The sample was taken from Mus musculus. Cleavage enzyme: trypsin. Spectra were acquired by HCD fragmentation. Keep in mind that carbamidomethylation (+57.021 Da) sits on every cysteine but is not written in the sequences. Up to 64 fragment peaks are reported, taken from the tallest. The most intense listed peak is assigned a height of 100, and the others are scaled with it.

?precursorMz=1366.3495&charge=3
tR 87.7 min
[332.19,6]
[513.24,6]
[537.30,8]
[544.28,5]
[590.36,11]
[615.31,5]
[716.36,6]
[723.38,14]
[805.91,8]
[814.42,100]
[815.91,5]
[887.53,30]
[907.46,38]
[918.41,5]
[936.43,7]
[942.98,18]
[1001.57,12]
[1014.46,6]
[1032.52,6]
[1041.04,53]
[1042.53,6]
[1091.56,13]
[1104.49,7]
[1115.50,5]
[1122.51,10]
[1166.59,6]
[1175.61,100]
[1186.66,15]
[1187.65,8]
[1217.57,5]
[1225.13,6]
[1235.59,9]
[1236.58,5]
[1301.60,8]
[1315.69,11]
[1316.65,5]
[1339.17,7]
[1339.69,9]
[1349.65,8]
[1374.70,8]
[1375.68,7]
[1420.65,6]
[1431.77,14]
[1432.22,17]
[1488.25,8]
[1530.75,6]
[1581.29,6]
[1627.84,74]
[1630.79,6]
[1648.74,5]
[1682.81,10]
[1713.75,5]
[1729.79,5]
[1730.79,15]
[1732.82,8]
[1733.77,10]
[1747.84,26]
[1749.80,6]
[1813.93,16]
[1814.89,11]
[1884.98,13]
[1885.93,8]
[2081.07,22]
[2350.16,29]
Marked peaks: 590.36 = y5, 887.53 = y8 +PSL, 1001.57 = y9 +N, 1186.66 = y11 +GQ, 1315.69 = y12 +E, 1627.84 = y15 +PSQ, 814.42 = y15(2+), 1813.93 = y16 +W, 907.46 = y16(2+), 1884.98 = y17 +A, 942.98 = y17(2+), 2081.07 = y19 +PV, 1041.04 = y19(2+), 1091.56 = y20(2+) +T, 1175.61 = y22(2+) +PA, 1225.13 = y23(2+) +V, 1339.17 = y25(2+) +NN, 1374.70 = y26(2+) +A, 1488.25 = y28(2+) +LN, 1581.29 = y29(2+) +W, 332.19 = b3 +LFA, 936.43 = b9, 1122.51 = b10 +W, 1235.59 = b11 +L, 1349.65 = b12 +N, 1420.65 = b13 +A, 1648.74 = b15 +NN, 1747.84 = b16 +V, 805.91 = y15-17(2+), 1032.52 = y19-17(2+), 1166.59 = y22-18(2+), 544.28 = b5-18, 615.31 = b6-18, 716.36 = b7-18, 918.41 = b9-18, 1104.49 = b10-18, 1217.57 = b11-18, 1729.79 = b16-18, 1730.79 = b16-17, 537.30 = int. PATPVA
Proposed sequence: LFATEATSDWLNANNVPATPVAWPSQEGQNPSLSSIRK (confidence 0.90)
PTMs: none
Share of listed intensity explained: 77%
Cleavages seen: 18 of 37
Species: Mus musculus
Precursor neutral mass: 4096.027 Da
Residues the ladder does not order: L1-A3, T4-D9, P17-A18, P20-V21, P24-Q26, G28-Q29, P31-L33, S34-K38